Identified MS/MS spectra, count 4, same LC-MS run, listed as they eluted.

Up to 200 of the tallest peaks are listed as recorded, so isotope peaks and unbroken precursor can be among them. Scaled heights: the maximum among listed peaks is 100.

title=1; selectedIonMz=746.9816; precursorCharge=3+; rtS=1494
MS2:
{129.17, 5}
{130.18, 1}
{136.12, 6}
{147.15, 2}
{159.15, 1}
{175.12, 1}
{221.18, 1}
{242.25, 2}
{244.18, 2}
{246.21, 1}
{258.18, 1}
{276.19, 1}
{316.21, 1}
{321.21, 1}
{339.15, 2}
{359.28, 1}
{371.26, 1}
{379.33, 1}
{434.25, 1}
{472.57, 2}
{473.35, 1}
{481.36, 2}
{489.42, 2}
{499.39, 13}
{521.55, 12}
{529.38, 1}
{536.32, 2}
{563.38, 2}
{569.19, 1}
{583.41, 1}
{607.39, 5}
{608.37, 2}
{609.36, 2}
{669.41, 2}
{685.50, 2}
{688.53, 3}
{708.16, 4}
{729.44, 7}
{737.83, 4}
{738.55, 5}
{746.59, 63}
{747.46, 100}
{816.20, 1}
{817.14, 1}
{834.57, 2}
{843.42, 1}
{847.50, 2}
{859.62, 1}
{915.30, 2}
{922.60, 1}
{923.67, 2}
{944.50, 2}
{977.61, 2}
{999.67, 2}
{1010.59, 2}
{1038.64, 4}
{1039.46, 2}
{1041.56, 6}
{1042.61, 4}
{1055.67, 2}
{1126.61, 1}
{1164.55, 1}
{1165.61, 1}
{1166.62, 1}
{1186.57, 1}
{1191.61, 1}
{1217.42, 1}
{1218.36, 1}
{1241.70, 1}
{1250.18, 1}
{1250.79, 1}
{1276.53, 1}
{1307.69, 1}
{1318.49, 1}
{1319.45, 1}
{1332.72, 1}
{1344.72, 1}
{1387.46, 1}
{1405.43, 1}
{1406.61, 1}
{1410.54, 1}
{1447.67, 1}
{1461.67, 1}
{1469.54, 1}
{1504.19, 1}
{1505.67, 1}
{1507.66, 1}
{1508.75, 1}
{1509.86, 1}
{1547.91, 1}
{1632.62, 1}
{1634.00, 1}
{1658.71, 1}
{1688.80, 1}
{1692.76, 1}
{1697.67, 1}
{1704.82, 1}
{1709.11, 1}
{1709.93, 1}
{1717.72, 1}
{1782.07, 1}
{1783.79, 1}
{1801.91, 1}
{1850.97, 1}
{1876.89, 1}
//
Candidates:
1. YGGDSDHPSDGETSVQPMMTK | fairly confident
Molecular formula: C91H139N25O37S2 | Precursor mass error: +1.1 ppm
Explained peaks:
129.17	y1-H2O
136.12	imm. Y
147.15	y1
221.18	b2
379.33	y3
607.39	y5
608.37	y5 isotope
817.14	b16++
834.57	y7
923.67	y17++
1038.64	y20++
1191.61	y11-NH3
1217.42	b12
1218.36	b12 isotope
1318.49	b13
1319.45	b13 isotope
1507.66	y14
1508.75	y14 isotope
1632.62	b16

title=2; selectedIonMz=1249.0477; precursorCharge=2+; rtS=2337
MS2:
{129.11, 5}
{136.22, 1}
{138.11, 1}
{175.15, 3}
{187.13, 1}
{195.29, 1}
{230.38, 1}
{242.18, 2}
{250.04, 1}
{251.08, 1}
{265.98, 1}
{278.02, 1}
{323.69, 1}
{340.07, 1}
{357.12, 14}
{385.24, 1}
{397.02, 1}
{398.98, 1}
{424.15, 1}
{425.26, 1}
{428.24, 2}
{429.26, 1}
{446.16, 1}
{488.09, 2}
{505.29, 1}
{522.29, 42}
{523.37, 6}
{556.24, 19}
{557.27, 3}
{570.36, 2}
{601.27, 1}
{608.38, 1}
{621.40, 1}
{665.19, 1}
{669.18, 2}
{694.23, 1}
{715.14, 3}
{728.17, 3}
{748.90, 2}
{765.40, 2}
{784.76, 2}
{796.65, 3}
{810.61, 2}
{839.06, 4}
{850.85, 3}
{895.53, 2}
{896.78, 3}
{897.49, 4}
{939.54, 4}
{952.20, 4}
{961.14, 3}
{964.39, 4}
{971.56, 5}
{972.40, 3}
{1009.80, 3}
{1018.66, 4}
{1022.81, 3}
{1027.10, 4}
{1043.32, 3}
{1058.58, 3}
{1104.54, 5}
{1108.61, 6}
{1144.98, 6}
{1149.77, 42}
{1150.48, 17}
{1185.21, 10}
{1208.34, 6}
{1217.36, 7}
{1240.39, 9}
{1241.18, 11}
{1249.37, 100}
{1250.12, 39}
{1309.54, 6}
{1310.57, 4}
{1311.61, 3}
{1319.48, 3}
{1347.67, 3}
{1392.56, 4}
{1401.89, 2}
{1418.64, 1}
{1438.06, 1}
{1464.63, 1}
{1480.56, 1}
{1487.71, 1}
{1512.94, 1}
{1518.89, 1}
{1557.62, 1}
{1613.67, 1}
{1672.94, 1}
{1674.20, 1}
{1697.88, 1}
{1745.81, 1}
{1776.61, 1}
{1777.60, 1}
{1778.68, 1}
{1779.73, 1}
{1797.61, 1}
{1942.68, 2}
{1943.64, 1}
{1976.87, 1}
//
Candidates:
1. KAPGSDPFMSSGQGPNGGMGDPYSR | confident
Molecular formula: C104H157N31O37S2 | Precursor mass error: +0.4 ppm
Explained peaks:
175.15	y1
424.15	b5-NH3
425.26	y3
505.29	y4-NH3
522.29	y4
523.37	y4 isotope
556.24	b6
557.27	b6 isotope
694.23	y6
939.54	y9
971.56	y19++
1149.77	y23++
1150.48	y11
1185.21	y24++
1347.67	b14
1392.56	y14

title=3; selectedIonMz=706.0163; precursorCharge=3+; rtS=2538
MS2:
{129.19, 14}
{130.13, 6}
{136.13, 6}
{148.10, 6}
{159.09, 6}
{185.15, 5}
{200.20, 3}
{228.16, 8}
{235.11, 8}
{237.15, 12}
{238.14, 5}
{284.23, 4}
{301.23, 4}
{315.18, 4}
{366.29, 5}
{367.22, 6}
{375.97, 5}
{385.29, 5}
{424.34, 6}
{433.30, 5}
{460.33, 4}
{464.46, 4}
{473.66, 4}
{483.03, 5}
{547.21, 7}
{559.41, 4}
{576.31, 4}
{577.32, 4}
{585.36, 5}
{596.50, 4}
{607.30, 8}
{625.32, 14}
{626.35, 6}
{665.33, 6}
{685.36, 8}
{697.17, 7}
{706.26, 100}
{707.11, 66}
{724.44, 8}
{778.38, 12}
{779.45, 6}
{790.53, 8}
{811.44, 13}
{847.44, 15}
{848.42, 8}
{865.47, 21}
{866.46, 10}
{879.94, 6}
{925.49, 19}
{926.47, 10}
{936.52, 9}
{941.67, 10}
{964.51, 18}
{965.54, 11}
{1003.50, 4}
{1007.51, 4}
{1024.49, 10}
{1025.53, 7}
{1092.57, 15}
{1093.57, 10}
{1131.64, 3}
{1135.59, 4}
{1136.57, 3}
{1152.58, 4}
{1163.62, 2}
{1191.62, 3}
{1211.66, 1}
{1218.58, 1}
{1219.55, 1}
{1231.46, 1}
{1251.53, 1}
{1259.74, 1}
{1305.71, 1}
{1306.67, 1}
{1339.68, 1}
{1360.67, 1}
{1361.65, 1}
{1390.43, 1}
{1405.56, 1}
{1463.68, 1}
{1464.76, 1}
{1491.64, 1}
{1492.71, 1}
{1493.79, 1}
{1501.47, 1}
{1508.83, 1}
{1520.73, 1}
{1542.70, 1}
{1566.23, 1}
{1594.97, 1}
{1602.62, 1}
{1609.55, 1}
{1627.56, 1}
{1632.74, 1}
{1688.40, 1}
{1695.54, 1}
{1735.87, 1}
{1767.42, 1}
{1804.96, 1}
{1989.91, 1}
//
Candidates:
1. GSYRGGSISVQVNSVKFDSE | confident
Molecular formula: C90H142N26O33 | Precursor mass error: +1.8 ppm
Explained peaks:
136.13	imm. Y
148.10	y1
235.11	y2
433.30	b9++
483.03	b10++
547.21	b11++
596.50	b12++
607.30	y5-H2O
625.32	y5
665.33	b7
697.17	b14++
724.44	y6
778.38	b8
779.45	b8 isotope
811.44	y7
847.44	b9-H2O
865.47	b9
866.46	b9 isotope
925.49	y8
926.47	y8 isotope
941.67	b18++
964.51	b10
965.54	b10 isotope
1007.51	y9-NH3
1024.49	y9
1025.53	y9 isotope
1092.57	b11
1093.57	b11 isotope
1135.59	y10-NH3
1136.57	y10-NH3 isotope
1152.58	y10
1163.62	a12
1191.62	b12
1251.53	y11
1305.71	b13
1306.67	b13 isotope

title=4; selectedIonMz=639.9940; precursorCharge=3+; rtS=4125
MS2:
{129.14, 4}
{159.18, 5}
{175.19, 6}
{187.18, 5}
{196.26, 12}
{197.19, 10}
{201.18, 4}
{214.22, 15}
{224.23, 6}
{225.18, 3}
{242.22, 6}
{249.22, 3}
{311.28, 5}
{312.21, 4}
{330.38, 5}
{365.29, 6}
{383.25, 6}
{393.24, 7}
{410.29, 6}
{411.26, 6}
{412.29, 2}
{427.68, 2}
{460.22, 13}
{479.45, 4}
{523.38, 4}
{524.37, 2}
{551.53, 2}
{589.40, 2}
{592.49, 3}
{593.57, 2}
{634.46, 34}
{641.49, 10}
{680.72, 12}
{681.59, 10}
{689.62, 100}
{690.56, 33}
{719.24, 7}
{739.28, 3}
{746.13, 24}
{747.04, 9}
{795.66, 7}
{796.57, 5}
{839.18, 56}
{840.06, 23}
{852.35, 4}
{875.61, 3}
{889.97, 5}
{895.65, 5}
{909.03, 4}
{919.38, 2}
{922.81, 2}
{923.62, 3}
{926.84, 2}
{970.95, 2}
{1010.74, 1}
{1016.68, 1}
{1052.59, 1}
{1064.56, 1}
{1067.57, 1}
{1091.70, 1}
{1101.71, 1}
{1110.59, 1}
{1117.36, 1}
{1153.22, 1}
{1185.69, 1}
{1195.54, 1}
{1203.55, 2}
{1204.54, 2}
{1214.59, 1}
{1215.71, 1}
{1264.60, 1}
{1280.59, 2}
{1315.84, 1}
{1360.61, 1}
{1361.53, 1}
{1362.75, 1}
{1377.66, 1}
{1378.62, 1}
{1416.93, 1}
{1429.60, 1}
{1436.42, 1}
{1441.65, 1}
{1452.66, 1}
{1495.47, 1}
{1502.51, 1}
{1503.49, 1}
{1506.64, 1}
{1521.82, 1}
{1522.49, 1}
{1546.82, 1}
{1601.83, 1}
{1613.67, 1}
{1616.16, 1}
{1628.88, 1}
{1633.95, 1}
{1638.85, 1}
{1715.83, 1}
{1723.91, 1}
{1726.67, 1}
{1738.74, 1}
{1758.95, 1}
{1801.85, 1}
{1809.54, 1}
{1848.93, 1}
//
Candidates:
1. QLSVIPPMMFDAEQRR | confident
Molecular formula: C83H136N24O24S2 | Precursor mass error: +0.1 ppm
Explained peaks:
175.19	y1
214.22	a2
224.23	b2-H2O
242.22	b2
311.28	b3-H2O
330.38	y5++
410.29	b4-H2O
411.26	b4-NH3
412.29	b4-NH3 isotope
427.68	y10+++
460.22	y11+++
523.38	b5-H2O
524.37	b5-H2O isotope
592.49	y9++
680.72	y11-H2O++ or y11-NH3++
689.62	y11++
746.13	y12++
795.66	y13++
839.18	y14++
895.65	y15++

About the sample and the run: Material from Mus musculus was analysed. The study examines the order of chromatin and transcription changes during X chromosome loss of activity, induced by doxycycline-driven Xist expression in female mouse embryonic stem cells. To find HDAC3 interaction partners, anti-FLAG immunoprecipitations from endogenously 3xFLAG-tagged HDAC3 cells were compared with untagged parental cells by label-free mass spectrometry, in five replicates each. Sample conditions: strain: TX1072 female embryonic stem cell line or derived clone; material: embryonic stem cell nuclear extract; extract: anti-FLAG immunoprecipitation, on-bead digest. The enzyme used for digestion was trypsin. Measured on Orbitrap Fusion (HCD). Fragment tolerance: 0.5 m/z.